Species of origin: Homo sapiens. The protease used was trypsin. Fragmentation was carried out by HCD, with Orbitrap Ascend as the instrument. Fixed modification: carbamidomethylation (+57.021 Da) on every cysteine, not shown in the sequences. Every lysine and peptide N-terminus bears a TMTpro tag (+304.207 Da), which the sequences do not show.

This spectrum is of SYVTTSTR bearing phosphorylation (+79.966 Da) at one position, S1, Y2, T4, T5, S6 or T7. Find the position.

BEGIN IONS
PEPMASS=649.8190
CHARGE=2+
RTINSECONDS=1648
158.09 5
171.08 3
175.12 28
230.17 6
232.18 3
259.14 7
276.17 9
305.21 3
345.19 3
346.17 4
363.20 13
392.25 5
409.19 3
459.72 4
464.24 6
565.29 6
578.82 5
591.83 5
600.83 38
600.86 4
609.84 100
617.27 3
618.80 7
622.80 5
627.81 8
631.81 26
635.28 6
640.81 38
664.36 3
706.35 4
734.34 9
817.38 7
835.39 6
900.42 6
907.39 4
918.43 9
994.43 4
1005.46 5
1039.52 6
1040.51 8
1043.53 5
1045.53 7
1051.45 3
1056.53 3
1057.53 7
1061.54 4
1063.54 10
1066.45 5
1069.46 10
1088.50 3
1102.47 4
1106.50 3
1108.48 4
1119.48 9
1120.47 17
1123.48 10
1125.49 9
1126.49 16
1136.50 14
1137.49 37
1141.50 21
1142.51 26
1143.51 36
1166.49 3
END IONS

Result: site Y2, SY[Phospho]VTTSTR. The signal assigned to b1 at 392.25 and y7 at 907.39 is compatible with Y2 and not with S1. Evidence: y5 at 565.29, b2 at 635.28 and b3 at 734.34. Fits Y2. Does not fit T4. y4 at 464.24, b3 at 734.34 and b4 at 835.39 will fit Y2 but will not fit T5.

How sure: almost certain, 99%
Fragment ions:
m/z 158.09: y1-NH3
m/z 175.12: y1
m/z 259.14: y2-NH3
m/z 276.17: y2
m/z 305.21: tag ion
m/z 345.19: y3-H2O
m/z 346.17: y3-NH3
m/z 363.20: y3
m/z 392.25: b1
m/z 464.24: y4
m/z 565.29: y5
m/z 600.83: parent-H3PO4++
m/z 617.27: b2-H2O
m/z 635.28: b2
m/z 640.81: parent-H2O++
m/z 664.36: y6
m/z 706.35: a3
m/z 734.34: b3
m/z 817.38: b4-H2O
m/z 835.39: b4
m/z 907.39: y7
m/z 918.43: b5-H2O
m/z 1005.46: b6-H2O